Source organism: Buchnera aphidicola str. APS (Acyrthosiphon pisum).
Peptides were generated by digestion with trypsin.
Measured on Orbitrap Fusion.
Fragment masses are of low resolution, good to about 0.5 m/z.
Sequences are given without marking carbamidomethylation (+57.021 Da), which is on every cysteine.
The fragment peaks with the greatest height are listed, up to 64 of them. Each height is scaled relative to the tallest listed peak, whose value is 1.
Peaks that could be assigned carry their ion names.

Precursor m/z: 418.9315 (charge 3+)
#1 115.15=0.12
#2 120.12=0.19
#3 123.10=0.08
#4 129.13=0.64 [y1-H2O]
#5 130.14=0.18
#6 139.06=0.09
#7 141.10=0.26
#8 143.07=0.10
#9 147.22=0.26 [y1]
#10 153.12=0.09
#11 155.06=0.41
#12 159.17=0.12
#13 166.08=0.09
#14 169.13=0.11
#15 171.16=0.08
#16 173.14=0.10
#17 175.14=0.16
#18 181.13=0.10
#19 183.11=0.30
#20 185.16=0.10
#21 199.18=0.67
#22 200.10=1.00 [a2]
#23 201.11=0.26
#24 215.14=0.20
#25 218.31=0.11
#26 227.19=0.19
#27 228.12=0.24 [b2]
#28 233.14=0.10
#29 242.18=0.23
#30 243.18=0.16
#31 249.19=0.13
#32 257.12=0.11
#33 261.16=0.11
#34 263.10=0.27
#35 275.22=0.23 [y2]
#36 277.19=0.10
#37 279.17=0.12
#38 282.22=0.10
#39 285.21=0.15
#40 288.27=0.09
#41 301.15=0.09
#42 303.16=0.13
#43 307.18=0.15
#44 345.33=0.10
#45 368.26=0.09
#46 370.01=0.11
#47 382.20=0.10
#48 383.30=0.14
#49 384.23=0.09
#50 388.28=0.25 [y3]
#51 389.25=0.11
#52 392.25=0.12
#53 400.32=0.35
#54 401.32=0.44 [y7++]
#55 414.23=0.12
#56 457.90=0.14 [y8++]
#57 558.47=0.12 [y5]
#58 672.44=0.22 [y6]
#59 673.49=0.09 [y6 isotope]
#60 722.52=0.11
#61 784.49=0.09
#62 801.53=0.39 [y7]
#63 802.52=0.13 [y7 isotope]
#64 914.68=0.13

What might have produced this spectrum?
NILIENGILKK
Match probability: 99%
Could also be: none close

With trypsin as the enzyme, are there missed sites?
It contains 1, located after K10.

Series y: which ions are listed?
y1, y2, y3, y5, y6, y7 and y8.

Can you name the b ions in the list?
b2.

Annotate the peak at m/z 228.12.
m/z: 228.12 | Ion: b2 | Description: the first 2 residues (NI), charge 1+